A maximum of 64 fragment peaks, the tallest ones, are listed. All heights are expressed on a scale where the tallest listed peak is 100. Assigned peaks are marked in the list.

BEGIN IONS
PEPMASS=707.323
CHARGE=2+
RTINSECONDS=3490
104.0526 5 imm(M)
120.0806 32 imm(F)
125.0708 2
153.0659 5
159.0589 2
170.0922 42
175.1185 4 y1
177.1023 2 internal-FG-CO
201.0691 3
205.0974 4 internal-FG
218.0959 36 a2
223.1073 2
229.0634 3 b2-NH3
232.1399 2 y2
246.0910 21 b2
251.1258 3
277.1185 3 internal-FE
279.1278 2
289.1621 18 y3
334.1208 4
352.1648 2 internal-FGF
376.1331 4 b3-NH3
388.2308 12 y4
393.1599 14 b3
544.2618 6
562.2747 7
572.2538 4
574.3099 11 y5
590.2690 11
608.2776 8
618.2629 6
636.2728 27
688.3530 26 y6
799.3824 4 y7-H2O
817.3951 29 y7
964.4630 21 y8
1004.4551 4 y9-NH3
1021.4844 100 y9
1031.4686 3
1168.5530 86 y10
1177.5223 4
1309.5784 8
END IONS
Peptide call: NMFGFENWVGGR
Match confidence: almost certain
Modifications: none
Residues the ladder does not order: N1-M2

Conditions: Digestion protease: trypsin.